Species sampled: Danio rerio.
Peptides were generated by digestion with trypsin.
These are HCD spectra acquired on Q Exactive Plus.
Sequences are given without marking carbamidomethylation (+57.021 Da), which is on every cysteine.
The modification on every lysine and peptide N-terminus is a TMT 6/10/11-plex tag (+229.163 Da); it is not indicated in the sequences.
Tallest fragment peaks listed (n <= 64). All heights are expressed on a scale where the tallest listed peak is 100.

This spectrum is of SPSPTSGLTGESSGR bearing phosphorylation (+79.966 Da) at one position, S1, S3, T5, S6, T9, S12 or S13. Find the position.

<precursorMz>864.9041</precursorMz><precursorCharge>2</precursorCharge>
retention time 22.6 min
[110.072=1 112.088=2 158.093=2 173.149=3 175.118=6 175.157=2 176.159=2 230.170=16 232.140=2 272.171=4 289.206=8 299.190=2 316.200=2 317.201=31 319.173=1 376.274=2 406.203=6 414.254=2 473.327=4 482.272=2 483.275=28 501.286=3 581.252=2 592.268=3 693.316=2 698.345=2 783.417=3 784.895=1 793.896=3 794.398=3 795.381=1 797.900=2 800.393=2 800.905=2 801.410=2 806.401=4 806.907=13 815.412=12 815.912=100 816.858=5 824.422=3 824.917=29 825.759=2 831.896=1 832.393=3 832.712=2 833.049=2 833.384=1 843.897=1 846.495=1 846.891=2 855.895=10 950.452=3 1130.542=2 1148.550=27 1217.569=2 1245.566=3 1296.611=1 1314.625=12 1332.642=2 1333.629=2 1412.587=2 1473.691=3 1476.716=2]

The modification is assigned to S3: SPS(ph)PTSGLTGESSGR. Take b1 at 317.201 and b2 at 414.254: this evidence fits S3 and not S1. It is S3, and not T5, that fits b3 at 581.252 and y12 at 1148.550. Looking at b3 at 581.252, y10 at 950.452 and y12 at 1148.550, the match is with S3, not with S6.

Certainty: confident, 99%
Labelled peaks: 815.912 [prec-H3PO4++]; 317.201 [b1]; 483.275 [b3-H3PO4]; 1148.550 [y12]; 230.170 [cleaved tag]; 1314.625 [y14-H3PO4]; 855.895 [prec-H2O++]; 289.206 [a1]; 175.118 [y1]; 406.203 [y4]; 806.401 [y8]; 950.452 [y10]; 592.268 [y6]; 1130.542 [y12-H2O]; 232.140 [y2]; 693.316 [y7]; 112.088 [imm R-NH3]; 581.252 [b3]; 414.254 [b2]; 1217.569 [y13-H3PO4]; 158.093 [y1-NH3]; 319.173 [y3]